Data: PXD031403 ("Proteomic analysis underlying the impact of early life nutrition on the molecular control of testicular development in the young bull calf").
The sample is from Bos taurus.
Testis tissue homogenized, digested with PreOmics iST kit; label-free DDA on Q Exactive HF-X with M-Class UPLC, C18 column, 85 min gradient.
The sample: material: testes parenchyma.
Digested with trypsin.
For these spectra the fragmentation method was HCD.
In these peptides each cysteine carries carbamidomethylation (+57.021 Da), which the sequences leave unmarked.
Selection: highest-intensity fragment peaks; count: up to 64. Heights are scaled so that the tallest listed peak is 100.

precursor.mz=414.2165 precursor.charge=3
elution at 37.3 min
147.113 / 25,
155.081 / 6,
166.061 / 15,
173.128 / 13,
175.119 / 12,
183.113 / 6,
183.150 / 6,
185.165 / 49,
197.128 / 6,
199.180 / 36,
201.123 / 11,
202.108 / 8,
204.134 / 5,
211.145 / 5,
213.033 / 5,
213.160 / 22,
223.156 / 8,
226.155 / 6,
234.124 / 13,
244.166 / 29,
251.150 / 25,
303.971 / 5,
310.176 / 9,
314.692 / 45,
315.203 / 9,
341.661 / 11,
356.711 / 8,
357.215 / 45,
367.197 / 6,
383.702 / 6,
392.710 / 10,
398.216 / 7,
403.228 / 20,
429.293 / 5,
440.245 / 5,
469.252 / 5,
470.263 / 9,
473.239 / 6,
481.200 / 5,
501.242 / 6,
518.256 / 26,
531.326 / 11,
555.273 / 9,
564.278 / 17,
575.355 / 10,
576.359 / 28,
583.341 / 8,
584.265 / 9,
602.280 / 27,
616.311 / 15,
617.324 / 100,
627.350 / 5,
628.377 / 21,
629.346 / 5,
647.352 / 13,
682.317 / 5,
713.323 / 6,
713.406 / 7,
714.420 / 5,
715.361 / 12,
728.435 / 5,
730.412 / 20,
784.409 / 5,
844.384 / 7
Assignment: LDDLHSLYHK (prob. 90%)
PTMs: none
Molecular formula: C56H85N15O17
Calculated mass: 1239.6248 Da
Precursor mass error: +2.3 ppm
Protein match: Golgi-associated PDZ and coiled-coil motif-containing protein (GOPC, E1BAX1)
Location: 451-460
Organism: Bos taurus
Observed mass: 1239.628 Da
Order taken from the database: D2-L4, S6-H9
Assigned peaks: 147.11: y1; 647.35: y5; 784.41: y6; 392.71: y6^2; 564.28: y9^2; 629.35: y5-H2O; 383.70: y6-H2O^2; 440.25: y7-H2O^2; 555.27: y9-H2O^2; 201.12: a2